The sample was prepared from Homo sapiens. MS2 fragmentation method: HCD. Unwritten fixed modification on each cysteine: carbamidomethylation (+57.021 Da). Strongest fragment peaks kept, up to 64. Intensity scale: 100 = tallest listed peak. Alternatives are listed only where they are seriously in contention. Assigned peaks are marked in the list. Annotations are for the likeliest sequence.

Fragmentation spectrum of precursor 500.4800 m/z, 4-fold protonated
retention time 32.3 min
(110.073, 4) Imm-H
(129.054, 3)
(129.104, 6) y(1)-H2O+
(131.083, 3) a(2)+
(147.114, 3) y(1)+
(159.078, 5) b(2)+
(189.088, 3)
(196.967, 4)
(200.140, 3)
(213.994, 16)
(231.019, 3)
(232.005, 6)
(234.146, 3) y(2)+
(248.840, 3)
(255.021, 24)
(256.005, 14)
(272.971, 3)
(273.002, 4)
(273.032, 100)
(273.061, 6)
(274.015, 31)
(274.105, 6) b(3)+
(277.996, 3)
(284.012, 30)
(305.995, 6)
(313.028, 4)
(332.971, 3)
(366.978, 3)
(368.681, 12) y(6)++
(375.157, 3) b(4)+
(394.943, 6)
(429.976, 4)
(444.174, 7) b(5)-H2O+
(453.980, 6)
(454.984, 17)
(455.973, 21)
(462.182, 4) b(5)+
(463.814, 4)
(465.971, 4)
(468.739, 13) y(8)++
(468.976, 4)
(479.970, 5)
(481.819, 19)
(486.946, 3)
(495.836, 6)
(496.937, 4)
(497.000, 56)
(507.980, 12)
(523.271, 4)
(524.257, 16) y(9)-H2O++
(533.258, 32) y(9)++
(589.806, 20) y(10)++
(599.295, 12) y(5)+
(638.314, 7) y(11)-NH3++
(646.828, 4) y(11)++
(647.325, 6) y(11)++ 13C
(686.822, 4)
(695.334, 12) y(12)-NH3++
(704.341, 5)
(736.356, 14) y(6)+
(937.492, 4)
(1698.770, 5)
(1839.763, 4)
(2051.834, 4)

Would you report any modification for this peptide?
The answer is no.

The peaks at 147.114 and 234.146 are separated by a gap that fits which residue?
With a residue mass of 87.032, serine (S) matches the gap of 87.032.

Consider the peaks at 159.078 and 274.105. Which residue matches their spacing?
A gap of 115.027 fits aspartate (D), residue mass 115.027.

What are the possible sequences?
TGDTSMNNLETVHHNNSK
How sure: 0.90
Next best: none

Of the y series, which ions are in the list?
y1, y2, y5, y6, y8, y9, y10 and y11.

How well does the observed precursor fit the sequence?
Calculated m/z: 500.4788; error: +2.4 ppm.

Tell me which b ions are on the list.
b2, b3, b4 and b5.